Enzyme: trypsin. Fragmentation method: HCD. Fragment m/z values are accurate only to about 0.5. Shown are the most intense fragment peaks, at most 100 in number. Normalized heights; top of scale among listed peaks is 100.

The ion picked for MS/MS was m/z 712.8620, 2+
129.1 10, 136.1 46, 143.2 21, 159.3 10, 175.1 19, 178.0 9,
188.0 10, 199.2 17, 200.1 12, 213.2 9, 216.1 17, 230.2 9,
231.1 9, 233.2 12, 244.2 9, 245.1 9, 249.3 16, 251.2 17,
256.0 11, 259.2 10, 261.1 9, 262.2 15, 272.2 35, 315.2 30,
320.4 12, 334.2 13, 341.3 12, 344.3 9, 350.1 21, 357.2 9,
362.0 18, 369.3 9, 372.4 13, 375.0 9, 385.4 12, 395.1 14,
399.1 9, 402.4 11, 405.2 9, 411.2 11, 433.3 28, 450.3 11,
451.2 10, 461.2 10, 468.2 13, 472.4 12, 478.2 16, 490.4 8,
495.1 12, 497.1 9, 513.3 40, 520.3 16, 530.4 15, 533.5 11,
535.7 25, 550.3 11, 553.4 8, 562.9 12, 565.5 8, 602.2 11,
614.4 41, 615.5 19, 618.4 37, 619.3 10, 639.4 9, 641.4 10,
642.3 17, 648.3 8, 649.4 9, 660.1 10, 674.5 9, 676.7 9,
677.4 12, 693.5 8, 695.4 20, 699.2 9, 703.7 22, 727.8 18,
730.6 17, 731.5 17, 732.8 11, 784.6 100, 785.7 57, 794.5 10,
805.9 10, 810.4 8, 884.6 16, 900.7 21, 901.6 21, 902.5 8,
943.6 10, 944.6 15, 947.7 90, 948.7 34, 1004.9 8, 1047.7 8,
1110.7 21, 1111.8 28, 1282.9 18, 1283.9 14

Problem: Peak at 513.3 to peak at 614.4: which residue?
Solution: gap=101.1; residue=threonine (T); residue mass=101.0

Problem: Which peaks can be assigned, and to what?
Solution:
- 175.1: y1+ +R
- 272.2: y2+ +P
- 385.4: y3+ +L
- 513.3: y4+ +Q
- 614.4: y5+ +T
- 784.6: y7+ +GL
- 947.7: y8+ +Y
- 1110.7: y9+ +Y
- 1282.9: y11+ +GD
- 143.2: b2+ +AA
- 315.2: b4+ +GD
- 478.2: b5+ +Y
- 641.4: b6+ +Y
- 450.3: a5+
- 136.1: Y immonium
- 615.5: y5+ iso1
- 785.7: y7+ iso1
- 948.7: y8+ iso1
- 1283.9: y11+ iso1

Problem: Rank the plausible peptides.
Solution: AAGDYYGLTQLPR 0.99

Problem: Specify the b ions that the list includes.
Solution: b2, b4, b5 and b6.

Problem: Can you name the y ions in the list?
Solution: y1, y2, y3, y4, y5, y7, y8, y9 and y11.

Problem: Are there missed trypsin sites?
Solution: No site was missed.

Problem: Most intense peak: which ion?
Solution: The peak at m/z 784.6 comes from y7+, that is, the last 7 residues (GLTQLPR), charge 1+.